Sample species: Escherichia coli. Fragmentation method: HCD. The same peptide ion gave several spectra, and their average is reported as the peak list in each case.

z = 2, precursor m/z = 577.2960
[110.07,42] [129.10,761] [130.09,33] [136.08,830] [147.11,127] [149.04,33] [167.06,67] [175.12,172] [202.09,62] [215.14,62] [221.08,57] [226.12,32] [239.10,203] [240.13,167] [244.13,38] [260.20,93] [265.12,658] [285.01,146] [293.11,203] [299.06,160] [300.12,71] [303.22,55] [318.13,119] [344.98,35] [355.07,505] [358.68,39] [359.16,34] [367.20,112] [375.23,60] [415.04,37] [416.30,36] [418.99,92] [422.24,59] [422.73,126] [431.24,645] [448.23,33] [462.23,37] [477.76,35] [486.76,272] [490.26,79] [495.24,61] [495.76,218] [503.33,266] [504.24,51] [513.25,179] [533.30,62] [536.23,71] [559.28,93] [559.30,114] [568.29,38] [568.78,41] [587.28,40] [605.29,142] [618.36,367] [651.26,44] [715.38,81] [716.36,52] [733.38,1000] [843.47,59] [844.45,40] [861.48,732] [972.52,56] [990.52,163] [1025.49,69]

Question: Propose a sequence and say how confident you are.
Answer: YEKDDSIRK
Estimated confidence: secure

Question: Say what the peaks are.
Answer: 733.38 is y6; 136.08 is Imm-Y; 129.10 is y1-H2O; 861.48 is y7; 265.12 is a2; 431.24 is y7²⁺; 618.36 is y5; 486.76 is y8-H2O²⁺; 503.33 is y4; 495.76 is y8²⁺; 293.11 is b2; 990.52 is y8; 147.11 is y1; 422.73 is y7-NH3²⁺; 367.20 is y6²⁺; 715.38 is y6-H2O; 536.23 is b4; 495.24 is b8-H2O²⁺; 422.24 is y7-H2O²⁺; 843.47 is y7-H2O; 972.52 is y8-H2O; 303.22 is y2; 716.36 is y6-NH3; 504.24 is b8²⁺; 651.26 is b5; 568.78 is precursor-NH3²⁺; 844.45 is y7-NH3; 358.68 is y6-NH3²⁺; 568.29 is precursor-H2O²⁺; 244.13 is internal KD; 416.30 is y3; 359.16 is internal KDD; 130.09 is y1-NH3

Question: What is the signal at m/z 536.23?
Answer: The peak at m/z 536.23 comes from b4, that is, the first 4 residues (YEKD), charge 1+.

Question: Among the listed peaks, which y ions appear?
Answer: y1, y2, y3, y4, y5, y6, y7 and y8.

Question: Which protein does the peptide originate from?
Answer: Ribonucleoside-diphosphate reductase 1 subunit alpha (nrdA, P00452), residues 382 to 390.